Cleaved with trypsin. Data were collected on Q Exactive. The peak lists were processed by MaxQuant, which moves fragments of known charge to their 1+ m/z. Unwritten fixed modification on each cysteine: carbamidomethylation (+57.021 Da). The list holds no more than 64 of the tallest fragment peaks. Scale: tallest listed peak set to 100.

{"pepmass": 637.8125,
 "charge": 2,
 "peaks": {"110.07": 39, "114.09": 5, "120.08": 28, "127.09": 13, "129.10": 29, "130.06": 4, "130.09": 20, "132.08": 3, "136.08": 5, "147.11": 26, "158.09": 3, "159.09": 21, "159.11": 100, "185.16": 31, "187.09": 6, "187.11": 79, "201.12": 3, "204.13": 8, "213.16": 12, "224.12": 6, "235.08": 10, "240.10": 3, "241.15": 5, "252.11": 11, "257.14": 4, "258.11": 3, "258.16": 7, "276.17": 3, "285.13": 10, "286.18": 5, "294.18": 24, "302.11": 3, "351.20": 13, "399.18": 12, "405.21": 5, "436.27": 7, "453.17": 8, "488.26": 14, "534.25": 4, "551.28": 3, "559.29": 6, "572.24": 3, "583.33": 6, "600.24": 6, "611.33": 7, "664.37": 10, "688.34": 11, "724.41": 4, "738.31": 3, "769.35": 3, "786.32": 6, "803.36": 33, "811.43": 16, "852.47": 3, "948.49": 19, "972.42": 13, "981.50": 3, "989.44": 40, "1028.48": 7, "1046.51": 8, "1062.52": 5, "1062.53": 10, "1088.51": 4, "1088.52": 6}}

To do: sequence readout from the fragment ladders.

The precursor at m/z 637.8125, charge 2+, has a neutral mass of 1273.610 Da.

y ladder, read from the C-terminal end, beginning with water plus a proton (19.018):
y1 147.11: +128.09 = K
y2 204.13: +57.02 = G
y3 351.20: +147.07 = F
y4 488.26: +137.06 = H
y5 559.29: +71.03 = A
y6 688.34: +129.05 = E
y7 803.36: +115.02 = D
y8 989.44: +186.08 = W
y9 1088.52: +99.08 = V
Remaining mass between the last y ion and MH+: 186.10 = possibly W, or S + V

Putting the steps together: [gap 186.10]VWDEAHFGK. This is not a full sequence.

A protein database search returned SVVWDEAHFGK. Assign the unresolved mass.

Gap 186.10 -> SV (186.100)
The peptide's calculated mass is 1273.609 Da.

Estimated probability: 99%
Ions assigned: {"immonium H": 110.07, "immonium F": 120.08, "y1-H2O": 129.10, "y1-NH3": 130.09, "y1": 147.11, "immonium W": 159.09, "a2": 159.11, "b2": 187.11, "y2": 204.13, "internal-HF-CO": 257.14, "internal-HF": 285.13, "internal-WD": 302.11, "y3": 351.20, "internal-DEAH": 453.17, "y4": 488.26, "y5": 559.29, "y6": 688.34, "b7-H2O": 769.35, "y7": 803.36, "y8-NH3": 972.42, "y8": 989.44, "y9": 1088.52}